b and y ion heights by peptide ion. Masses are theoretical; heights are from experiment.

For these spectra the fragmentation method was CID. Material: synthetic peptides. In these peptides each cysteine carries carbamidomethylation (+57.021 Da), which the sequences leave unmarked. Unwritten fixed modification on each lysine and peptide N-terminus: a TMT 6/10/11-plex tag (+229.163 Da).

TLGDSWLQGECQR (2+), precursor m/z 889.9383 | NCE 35
303.178  24 y2
331.218  107 b1
444.302  95 b2
445.711  48 y7++
463.208  107 y3
501.323  48 b3
592.251  24 y4
616.350  939 b4
649.272  190 y5
703.382  95 b5
777.331  131 y6
1002.546  166 b7
1076.494  59 y8
1130.604  202 b8
1163.526  999 y9
1187.626  36 b9
1278.553  48 y10
1316.668  155 b10
1335.575  214 y11
1448.659  143 y12
1476.699  24 b11
1604.758  59 b12

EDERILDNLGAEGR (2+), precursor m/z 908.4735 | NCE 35
359.213  30 b1
474.240  210 b2
489.242  20 y5
550.793  20 b7++
602.326  30 y6
603.282  60 b3
607.814  60 b8++
671.857  420 y12++
692.867  10 b10++
716.369  999 y7
729.371  90 y13++
759.383  30 b4
792.907  30 b12++
821.418  50 b13++
831.396  110 y8
872.468  20 b5
944.480  30 y9
985.552  30 b6
1057.564  60 y10
1100.578  879 b7
1213.665  30 y11
1214.621  30 b8
1327.706  10 b9
1342.707  110 y12
1457.734  10 y13
1584.807  110 b12
1641.828  30 b13

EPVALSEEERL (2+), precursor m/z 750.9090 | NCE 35
288.203  90 y2
359.213  509 b1
417.246  250 y3
456.266  90 b2
473.746  10 y8++
523.280  20 y9++
546.288  130 y4
555.334  160 b3
571.806  160 y10++
626.371  160 b4
675.331  110 y5
685.362  999 b10++
739.455  180 b5
762.363  80 y6
826.487  60 b6
875.447  100 y7
946.484  130 y8
955.530  180 b7
1045.552  90 y9
1084.572  360 b8
1142.605  999 y10
1213.615  160 b9

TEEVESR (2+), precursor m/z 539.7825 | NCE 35
175.119  50 y1
262.151  769 y2
331.218  30 b1
374.677  10 y6++
460.260  110 b2
490.262  180 y4
589.303  230 b3
619.305  70 y5
688.371  180 b4
748.347  50 y6
817.414  999 b5
904.446  80 b6